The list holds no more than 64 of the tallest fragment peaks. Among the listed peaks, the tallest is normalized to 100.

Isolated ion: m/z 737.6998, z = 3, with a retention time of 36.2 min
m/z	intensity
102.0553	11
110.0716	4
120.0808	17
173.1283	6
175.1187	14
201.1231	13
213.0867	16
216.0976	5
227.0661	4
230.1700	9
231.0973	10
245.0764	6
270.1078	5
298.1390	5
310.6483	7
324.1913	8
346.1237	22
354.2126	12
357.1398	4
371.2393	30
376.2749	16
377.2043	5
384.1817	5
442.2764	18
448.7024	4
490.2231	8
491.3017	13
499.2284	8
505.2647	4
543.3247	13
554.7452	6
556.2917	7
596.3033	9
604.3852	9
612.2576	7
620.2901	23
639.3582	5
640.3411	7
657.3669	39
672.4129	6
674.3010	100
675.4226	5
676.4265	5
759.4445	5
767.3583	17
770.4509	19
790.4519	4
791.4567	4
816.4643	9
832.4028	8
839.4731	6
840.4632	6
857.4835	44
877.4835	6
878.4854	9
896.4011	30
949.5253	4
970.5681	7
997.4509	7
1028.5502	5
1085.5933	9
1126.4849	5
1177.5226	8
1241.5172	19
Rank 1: [TMT6plex]-M[Oxidation]QDFETEDISLNTAPVR
Confidence: tentative, 50%
Other possibilities: [TMT6plex]-M[Oxidation]QDFETEDLSLNTAPVR, tentative, 50%
Leucine and isoleucine cannot be told apart here.
Marked peaks (top candidate): 102.0553 is imm. E, 120.0808 is imm. F, 173.1283 is int. IS-CO, 175.1187 is y_1, 201.1231 is int. IS, 213.0867 is int. ET-H2O, 216.0976 is int. NT, 227.0661 is int. ED-H2O, 230.1700 is intact tag, 231.0973 is int. ET, 245.0764 is int. ED, 346.1237 is int. TED, 354.2126 is y_3-NH3, 371.2393 is y_3, 377.2043 is b_1, 442.2764 is y_4, 505.2647 is b_2, 543.3247 is y_5, 556.2917 is b_3-CH4SO, 620.2901 is b_3, 639.3582 is y_6-H2O, 640.3411 is y_6-NH3, 657.3669 is y_6, 767.3583 is b_4, 770.4509 is y_7, 832.4028 is b_5-CH4SO, 839.4731 is y_8-H2O, 840.4632 is y_8-NH3, 857.4835 is y_8, 896.4011 is b_5, 970.5681 is y_9, 997.4509 is b_6, 1085.5933 is y_10, 1126.4849 is b_7, 1177.5226 is b_8-CH4SO, 1241.5172 is b_8

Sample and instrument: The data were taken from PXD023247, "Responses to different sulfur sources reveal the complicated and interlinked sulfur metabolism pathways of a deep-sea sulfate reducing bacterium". Sample species: Oceanidesulfovibrio marinus. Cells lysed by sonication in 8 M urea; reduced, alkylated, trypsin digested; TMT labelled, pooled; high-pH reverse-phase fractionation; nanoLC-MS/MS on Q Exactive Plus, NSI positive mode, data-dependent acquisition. Sample details: run type: fraction series; strain: CS1; material: cells. Protease used: trypsin. Instrument: Q Exactive Plus (fragmentation by HCD).